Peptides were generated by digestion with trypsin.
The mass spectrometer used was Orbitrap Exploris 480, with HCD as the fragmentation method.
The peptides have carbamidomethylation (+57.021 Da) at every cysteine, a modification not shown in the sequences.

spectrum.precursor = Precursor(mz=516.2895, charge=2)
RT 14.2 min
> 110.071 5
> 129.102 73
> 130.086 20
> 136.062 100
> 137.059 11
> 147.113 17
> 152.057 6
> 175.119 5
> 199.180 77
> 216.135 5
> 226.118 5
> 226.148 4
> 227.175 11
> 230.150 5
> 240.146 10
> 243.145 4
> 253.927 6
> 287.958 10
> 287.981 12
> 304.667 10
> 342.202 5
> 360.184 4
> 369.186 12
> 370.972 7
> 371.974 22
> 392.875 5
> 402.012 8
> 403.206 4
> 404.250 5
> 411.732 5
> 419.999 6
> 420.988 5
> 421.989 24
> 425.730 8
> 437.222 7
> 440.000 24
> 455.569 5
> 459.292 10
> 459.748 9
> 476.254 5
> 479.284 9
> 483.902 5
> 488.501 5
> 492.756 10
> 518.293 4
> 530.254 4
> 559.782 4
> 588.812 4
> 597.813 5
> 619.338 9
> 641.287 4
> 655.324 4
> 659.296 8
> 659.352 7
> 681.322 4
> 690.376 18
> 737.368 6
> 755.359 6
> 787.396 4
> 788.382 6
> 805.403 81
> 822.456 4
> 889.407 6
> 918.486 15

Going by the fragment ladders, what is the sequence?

Precursor record: m/z 516.2895 | charge 2+ | neutral mass 1030.564 Da.

y ions, from the C-terminus, starting at water plus a proton (19.018):
y1 147.113: +128.095 = K
y3 404.250: +257.137 = perhaps E + K, or R + T (order unknown)
y4 518.293: +114.043 = N
y5 619.338: +101.045 = T
y6 690.376: +71.038 = A
y7 805.403: +115.027 = D
y8 918.486: +113.083 = L/I
Whole peptide (MH+) minus the last y ion: 113.09 = L/I

The b series is read from the N-terminus and starts from a proton (1.007):
b2 227.175: +226.168 = tentatively L/I + L/I
b3 342.202: +115.027 = D

Result: LLDATN[257.137 Da]K, incomplete where a mass is shown. Each L may be isoleucine.

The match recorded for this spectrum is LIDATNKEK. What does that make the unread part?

- KE: calculated 257.138, observed 257.137
Total: 1030.566 Da calculated, 1030.564 Da from the precursor.

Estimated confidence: 0.99
What each peak is: {"147.113": "y(1)+", "404.250": "y(3)+", "518.293": "y(4)+", "619.338": "y(5)+", "690.376": "y(6)+", "805.403": "y(7)+", "403.206": "y(7)++", "918.486": "y(8)+", "459.748": "y(8)++", "227.175": "b(2)+", "342.202": "b(3)+", "129.102": "y(1)-H2O+", "130.086": "y(1)-NH3+", "787.396": "y(7)-H2O+", "788.382": "y(7)-NH3+", "199.180": "a(2)+"}